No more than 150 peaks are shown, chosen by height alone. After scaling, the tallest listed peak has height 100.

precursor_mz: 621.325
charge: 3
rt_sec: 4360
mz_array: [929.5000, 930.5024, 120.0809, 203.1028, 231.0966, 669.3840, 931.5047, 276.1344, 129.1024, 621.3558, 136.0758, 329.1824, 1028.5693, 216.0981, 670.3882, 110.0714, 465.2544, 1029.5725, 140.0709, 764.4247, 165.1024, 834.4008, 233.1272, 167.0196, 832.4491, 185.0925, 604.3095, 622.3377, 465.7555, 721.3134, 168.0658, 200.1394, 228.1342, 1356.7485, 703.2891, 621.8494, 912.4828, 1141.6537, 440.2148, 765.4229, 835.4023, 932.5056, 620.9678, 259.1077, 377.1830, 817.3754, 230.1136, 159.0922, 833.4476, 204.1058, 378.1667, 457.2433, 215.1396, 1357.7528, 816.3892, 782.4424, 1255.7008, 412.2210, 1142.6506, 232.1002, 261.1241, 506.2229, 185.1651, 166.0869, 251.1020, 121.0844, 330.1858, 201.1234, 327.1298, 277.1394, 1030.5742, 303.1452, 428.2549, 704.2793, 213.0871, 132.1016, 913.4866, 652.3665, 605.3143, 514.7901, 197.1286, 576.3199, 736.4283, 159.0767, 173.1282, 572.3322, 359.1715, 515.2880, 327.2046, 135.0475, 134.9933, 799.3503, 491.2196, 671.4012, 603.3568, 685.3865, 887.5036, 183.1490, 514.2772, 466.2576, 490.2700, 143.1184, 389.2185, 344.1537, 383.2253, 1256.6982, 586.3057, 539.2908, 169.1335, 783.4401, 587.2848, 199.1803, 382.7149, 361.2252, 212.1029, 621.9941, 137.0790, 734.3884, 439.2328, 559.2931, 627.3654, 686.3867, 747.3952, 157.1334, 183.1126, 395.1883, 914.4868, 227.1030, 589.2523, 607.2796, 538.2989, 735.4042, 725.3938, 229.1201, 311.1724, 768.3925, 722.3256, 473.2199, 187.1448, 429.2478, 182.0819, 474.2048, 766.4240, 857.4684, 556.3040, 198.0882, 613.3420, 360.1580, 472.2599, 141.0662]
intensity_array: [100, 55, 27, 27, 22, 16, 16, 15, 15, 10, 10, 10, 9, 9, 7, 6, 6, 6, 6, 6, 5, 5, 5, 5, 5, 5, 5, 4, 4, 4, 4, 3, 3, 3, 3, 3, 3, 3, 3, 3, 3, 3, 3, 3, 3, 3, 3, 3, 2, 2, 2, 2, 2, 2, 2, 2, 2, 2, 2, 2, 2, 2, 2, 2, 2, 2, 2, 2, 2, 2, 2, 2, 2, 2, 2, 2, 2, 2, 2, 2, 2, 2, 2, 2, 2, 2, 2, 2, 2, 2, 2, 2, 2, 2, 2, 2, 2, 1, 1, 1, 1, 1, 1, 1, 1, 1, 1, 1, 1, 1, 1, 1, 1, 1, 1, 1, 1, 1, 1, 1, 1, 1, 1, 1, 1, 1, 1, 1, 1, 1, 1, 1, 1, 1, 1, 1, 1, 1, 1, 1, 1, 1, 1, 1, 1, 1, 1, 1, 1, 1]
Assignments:
mz,ion
166.0869,y1 +F
303.1452,y2 +H
572.3322,y4 +RI
669.3840,y5 +P
832.4491,y6 +Y
929.5000,y7 +P
465.2544,y7++
1028.5693,y8 +V
514.7901,y8++
1141.6537,y9 +L
1255.7008,y10 +N
1356.7485,y11 +T
231.0966,b2 +TE
378.1667,b3 +F
506.2229,b4 +Q
607.2796,b5 +T
721.3134,b6 +N
834.4008,b7 +L
912.4828,y7-NH3
734.3884,y12-NH3++
213.0871,b2-H2O
360.1580,b3-H2O
816.3892,b7-H2O
817.3754,b7-NH3
203.1028,a2
169.1335,internal VP-CO
197.1286,internal VP
198.0882,internal TN-H2O
200.1394,internal NL-CO
212.1029,internal QT-H2O
216.0981,internal TN
228.1342,internal NL
230.1136,internal QT
233.1272,internal PY-CO
261.1241,internal PY
276.1344,internal FQ
311.1724,internal TNL-H2O
327.2046,internal NLV
329.1824,internal TNL
359.1715,internal FQT-H2O
377.1830,internal FQT
457.2433,internal QTNL
514.2772,internal PYPR
627.3654,internal PYPRI
764.4247,internal PYPRIH
110.0714,immonium H
120.0809,immonium F
136.0758,immonium Y
121.0844,immonium F M+1
137.0790,immonium Y M+1
204.1058,a2 M+1
232.1002,b2 M+1
277.1394,internal FQ M+1
330.1858,internal TNL M+1
465.7555,y7++ M+1
466.2576,y7++ M+2
515.2880,y8++ M+1
670.3882,y5 M+1
765.4229,internal PYPRIH M+1
766.4240,internal PYPRIH M+2
833.4476,y6 M+1
835.4023,b7 M+1
913.4866,y7-NH3 M+1
914.4868,y7-NH3 M+2
930.5024,y7 M+1
931.5047,y7 M+2
932.5056,y7 M+3
1029.5725,y8 M+1
1030.5742,y8 M+2
1142.6506,y9 M+1
1256.6982,y10 M+1
1357.7528,y11 M+1
Peptide call: TEFQTNLVPYPRIHF
Certainty: almost certain, 99%
Mods: none
Chemical formula: C88H128N22O23
Precursor neutral mass: 1860.953 Da

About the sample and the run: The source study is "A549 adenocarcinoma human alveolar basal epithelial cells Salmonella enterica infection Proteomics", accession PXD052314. The study's record names Escherichia coli and Homo sapiens. Experimental condition: strain: A549; material: cells. The samples were not digested with a protease. Fragmentation: HCD; instrument: Orbitrap Exploris 480.